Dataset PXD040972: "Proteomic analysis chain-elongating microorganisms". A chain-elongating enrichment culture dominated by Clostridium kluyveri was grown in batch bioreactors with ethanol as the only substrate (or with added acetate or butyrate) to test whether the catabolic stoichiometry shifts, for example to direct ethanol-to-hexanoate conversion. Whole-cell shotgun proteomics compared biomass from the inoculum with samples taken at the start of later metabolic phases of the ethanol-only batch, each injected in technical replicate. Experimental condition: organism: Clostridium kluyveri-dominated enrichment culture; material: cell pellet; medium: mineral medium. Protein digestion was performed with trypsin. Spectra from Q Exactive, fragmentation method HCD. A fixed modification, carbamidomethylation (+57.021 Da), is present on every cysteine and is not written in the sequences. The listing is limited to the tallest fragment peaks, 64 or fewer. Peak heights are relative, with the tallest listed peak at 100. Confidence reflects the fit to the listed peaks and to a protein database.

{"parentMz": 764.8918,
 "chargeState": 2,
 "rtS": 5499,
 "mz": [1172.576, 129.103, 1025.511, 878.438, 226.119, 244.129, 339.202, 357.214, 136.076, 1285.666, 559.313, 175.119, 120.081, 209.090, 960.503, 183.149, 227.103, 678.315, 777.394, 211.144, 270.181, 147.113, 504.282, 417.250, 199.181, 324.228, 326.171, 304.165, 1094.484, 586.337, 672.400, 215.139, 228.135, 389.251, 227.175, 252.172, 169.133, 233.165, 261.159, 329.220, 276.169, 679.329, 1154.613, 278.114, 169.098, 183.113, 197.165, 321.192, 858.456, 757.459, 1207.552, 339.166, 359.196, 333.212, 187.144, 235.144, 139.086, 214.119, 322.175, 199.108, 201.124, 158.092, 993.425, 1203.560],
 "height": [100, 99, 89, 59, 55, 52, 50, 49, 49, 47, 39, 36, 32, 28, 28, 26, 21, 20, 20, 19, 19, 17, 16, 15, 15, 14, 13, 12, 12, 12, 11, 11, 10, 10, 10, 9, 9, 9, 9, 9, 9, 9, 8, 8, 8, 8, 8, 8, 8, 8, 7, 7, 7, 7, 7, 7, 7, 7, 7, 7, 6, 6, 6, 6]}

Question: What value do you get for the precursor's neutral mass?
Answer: The m/z less the proton mass (1.00728), all multiplied by 2, is 1527.769 Da.

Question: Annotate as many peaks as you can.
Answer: y(1) (175.119), y(2) (276.169), y(3) (389.251), y(6) (777.394), y(7) (878.438), y(8) (1025.511), y(9) (1172.576), y(10) (1285.666), b(2) (244.129), b(3) (357.214), b(4) (504.282), y(1)-NH3 (158.092), b(2)-H2O (226.119), b(2)-NH3 (227.103), b(3)-H2O (339.202), a(3) (329.220), int TV-H2O (183.113), int IT-CO (187.144), int TV (201.124), int IT (215.139), int LF-CO (233.165), int LF (261.159), F immonium (120.081)

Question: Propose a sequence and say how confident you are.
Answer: DKLFFTVCEITR, probability 0.99

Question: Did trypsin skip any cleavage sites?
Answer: The sequence shows 1: after K2.